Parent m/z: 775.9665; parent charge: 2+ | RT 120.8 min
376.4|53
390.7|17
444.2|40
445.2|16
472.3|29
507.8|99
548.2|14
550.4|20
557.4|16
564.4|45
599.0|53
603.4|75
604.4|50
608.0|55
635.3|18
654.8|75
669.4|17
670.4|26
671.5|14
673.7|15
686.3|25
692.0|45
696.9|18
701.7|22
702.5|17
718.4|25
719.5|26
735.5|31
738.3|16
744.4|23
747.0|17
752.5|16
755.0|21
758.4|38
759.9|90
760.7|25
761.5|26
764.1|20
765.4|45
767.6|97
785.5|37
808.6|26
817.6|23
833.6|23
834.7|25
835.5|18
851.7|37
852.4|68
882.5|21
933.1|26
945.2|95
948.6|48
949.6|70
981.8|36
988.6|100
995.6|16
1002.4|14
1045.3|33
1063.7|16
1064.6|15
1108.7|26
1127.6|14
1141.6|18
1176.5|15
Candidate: [TMT6plex]-VDILYN[Deamidated]NIK[TMT6plex] (confident, 98%)
Calculated mass: 1549.9121 Da
Mass error: +4.1 ppm
Explained intensity: 16%
From protein: FACT complex subunit SPT16 (SUPT16H, Q9Y5B9)
Position in protein: 697-705
Organism: Homo sapiens
Precursor neutral mass: 1549.918 Da
Order not shown by the fragments: V1-D2, N7-I8
Assignments: y1 at 376.4, y3 at 603.4, y4 at 718.4, b2 at 444.2, b3 at 557.4, b4 at 670.4, b5 at 833.6, b6 at 948.6, y2-NH3 at 472.3, b2+i at 445.2, b4+i at 671.5

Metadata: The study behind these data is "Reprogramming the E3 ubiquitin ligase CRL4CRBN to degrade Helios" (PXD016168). This one is from Homo sapiens. For digestion, trypsin was used. The fragmentation method was CID, and the measurements were made on Orbitrap Fusion Lumos. The fragment scans are low resolution (about ±0.5 m/z).